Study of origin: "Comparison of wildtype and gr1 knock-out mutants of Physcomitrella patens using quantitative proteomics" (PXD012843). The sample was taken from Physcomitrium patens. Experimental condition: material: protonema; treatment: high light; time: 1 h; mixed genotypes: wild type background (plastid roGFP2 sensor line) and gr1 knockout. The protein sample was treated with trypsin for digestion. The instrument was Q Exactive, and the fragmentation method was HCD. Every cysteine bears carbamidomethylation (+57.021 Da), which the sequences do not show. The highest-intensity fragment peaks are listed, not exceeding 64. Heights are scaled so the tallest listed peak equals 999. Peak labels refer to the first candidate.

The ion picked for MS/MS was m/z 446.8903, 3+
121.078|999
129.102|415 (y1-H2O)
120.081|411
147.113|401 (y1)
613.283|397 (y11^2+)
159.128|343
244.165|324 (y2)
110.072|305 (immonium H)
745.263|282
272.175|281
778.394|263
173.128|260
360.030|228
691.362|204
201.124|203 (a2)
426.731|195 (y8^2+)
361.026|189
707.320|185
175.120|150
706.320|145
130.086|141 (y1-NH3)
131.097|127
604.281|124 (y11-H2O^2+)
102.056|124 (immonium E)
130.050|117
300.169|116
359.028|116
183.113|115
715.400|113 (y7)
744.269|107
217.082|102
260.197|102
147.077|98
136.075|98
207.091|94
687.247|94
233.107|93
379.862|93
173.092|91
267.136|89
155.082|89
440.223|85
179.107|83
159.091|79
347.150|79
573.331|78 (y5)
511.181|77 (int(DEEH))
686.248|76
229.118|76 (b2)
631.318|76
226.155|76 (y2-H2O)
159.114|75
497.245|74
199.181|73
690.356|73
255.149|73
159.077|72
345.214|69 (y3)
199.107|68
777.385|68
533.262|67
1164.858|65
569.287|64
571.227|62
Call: LDEEHAAVETPK
Estimated probability: 0.99
Alternative assignments: n/a
Calculated mass: 1337.6463 Da; Precursor error: +2.1 ppm; Explained intensity: 31%; Backbone bonds with an ion: 8 of 11; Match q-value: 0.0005; Residues whose order the peaks leave open: V8-E9